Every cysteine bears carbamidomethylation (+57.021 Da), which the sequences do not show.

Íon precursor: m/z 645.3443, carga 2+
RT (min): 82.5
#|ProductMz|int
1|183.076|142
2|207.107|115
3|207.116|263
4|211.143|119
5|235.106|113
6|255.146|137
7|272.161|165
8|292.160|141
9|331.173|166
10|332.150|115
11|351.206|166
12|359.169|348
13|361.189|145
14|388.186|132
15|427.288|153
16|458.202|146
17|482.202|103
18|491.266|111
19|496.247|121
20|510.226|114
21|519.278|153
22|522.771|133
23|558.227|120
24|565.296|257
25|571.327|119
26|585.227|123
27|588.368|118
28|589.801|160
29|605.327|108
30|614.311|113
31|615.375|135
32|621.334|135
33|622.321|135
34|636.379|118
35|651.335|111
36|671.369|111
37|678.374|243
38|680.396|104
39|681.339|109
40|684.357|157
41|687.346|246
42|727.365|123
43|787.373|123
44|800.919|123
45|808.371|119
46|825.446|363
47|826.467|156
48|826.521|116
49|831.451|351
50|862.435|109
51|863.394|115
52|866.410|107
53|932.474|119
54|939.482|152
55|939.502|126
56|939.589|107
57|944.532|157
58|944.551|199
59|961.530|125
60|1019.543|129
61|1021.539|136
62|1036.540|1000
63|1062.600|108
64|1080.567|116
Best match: [+26.0157]-LNPNFLVDFGK
Confidence in the match: high
Lower-ranked matches: none
PTMs: an acetaldehyde adduct on the N-terminus | Monoisotopic mass: 1288.6816 Da
Annotated peaks:
  1036.540 y9
  825.446 y7
  359.169 int PNF
  565.296 y5
  678.374 y6
  351.206 b3
  939.502 b8

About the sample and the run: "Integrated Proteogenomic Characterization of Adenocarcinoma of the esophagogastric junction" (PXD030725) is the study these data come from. The biological material was derived from Homo sapiens. The proteins underwent trypsin digestion. Acquisition was done on autoflex.